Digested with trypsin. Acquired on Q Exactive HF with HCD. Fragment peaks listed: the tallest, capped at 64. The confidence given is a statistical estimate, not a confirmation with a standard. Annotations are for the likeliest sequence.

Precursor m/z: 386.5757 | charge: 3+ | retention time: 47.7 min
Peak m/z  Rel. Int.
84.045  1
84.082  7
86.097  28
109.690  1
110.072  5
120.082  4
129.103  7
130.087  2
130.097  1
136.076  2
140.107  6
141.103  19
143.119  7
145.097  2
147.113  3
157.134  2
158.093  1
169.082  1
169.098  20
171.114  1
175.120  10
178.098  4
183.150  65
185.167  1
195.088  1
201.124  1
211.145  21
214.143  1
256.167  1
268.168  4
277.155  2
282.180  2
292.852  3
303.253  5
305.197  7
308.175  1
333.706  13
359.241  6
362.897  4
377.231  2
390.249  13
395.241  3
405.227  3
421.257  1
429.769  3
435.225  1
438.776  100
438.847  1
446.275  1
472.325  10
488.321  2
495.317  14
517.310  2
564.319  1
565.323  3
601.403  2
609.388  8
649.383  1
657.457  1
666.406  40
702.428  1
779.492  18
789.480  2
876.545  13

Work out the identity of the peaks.
175.120 = y1 +R; 359.241 = y2 +K[Propionyl]; 472.325 = y3 +I; 609.388 = y4 +H; 305.197 = y4^2; 666.406 = y5 +G; 333.706 = y5^2; 779.492 = y6 +L; 390.249 = y6^2; 876.545 = y7 +P; 438.776 = y7^2; 292.852 = y7^3; 495.317 = y8^2 +L; 362.897 = y9^3 +P; 169.098 = b2 +AP; 282.180 = b3 +L; 158.093 = y1-NH3; 649.383 = y5-NH3; 141.103 = a2; 143.119 = internal LG-CO; 171.114 = internal LG; 183.150 = internal PL-CO; 195.088 = internal GH; 211.145 = internal PL; 268.168 = internal PLG; 308.175 = internal LGH; 405.227 = internal PLGH; 421.257 = internal LGHI; 702.428 = internal PLGHIK[Propionyl]; 86.097 = imm(L/I); 110.072 = imm(H)

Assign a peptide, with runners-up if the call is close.
APLPLGHIK[Propionyl]R, 0.90